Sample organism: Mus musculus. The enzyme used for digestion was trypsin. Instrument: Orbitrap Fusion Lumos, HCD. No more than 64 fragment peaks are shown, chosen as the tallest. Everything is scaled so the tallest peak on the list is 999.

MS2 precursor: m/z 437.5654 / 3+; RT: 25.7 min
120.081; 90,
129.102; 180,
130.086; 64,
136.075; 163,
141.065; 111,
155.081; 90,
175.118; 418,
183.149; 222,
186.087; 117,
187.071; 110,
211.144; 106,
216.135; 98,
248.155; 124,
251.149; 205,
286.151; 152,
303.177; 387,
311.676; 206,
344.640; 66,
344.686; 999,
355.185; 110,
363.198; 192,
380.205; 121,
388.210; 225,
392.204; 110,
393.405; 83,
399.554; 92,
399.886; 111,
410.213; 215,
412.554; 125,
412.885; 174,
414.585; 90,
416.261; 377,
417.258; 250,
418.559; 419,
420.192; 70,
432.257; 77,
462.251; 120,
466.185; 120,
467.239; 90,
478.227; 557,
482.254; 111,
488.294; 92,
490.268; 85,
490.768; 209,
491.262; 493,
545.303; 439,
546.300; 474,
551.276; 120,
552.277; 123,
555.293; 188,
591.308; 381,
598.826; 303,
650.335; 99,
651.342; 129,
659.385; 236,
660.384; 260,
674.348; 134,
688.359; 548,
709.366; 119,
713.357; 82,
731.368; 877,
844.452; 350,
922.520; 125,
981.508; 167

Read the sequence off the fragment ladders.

The precursor sits at m/z 437.5654 with charge 3+, so the neutral mass is 1309.674 Da.

We read the y series from the C-terminus, starting from water plus a proton (19.018):
y1 175.118: +156.100 = R
y2 303.177: +128.059 = Q
y3 416.261: +113.084 = L/I
y4 545.303: +129.042 = E
y5 674.348: +129.045 = E
y6 731.368: +57.020 = G
y7 844.452: +113.084 = L/I
y8 981.508: +137.056 = H
How far from the last y ion to MH+? 329.17 = an unread stretch

These singly charged ions give only part of the sequence: [329.17 Da]HLGEELQR. Read L as L or I.

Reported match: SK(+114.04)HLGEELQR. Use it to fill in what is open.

- SK(+114.04): calculated 329.170, observed 329.17
The whole peptide comes to 1309.674 Da, against 1309.674 measured.

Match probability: 0.99
Assignments: y1 at 175.12, y2-NH3 at 286.15, y2 at 303.18, y3 at 416.26, b3 at 467.24, y8-H2O^2+ at 482.25, y8^2+ at 491.26, y4 at 545.30, y5 at 674.35, y6-H2O at 713.36, y6 at 731.37, y7 at 844.45, y8 at 981.51